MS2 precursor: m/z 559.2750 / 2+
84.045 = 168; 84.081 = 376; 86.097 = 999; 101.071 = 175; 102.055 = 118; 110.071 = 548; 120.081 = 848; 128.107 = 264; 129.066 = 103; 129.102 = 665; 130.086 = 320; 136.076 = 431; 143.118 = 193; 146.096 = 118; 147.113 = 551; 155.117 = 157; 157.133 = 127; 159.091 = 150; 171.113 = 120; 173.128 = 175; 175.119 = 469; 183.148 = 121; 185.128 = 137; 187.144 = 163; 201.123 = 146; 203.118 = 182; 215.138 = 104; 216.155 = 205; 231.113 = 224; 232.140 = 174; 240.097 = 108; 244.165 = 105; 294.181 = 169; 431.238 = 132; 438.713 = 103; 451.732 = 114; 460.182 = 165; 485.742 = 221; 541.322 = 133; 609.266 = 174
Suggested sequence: (+26.02)-FGNDVQHFK
Chance of being right: 0.60
Lower-ranked matches: none in contention
Precursor neutral mass: 1116.535 Da
Fragment matches:
84.045 = 168 imm Q-NH3; 84.081 = 376 imm K-NH3; 86.097 = 999 none; 101.071 = 175 imm Q; 102.055 = 118 none; 110.071 = 548 imm H; 120.081 = 848 imm F; 128.107 = 264 none; 129.066 = 103 none; 129.102 = 665 y1-H2O; 130.086 = 320 y1-NH3; 136.076 = 431 none; 143.118 = 193 none; 146.096 = 118 a1; 147.113 = 551 y1; 155.117 = 157 none; 157.133 = 127 none; 159.091 = 150 none; 171.113 = 120 none; 173.128 = 175 none; 175.119 = 469 none; 183.148 = 121 none; 185.128 = 137 none; 187.144 = 163 none; 201.123 = 146 none; 203.118 = 182 a2; 215.138 = 104 none; 216.155 = 205 none; 231.113 = 224 b2; 232.140 = 174 none; 240.097 = 108 none; 244.165 = 105 none; 294.181 = 169 y2; 431.238 = 132 y3; 438.713 = 103 none; 451.732 = 114 none; 460.182 = 165 b4; 485.742 = 221 none; 541.322 = 133 none; 609.266 = 174 none

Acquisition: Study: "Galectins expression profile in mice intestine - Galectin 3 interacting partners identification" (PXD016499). Taxon: Mus musculus. Sample conditions: strain: C57BL/6; material: jejunum enterocytes. For digestion, trypsin was used. Ion dissociation was performed by HCD.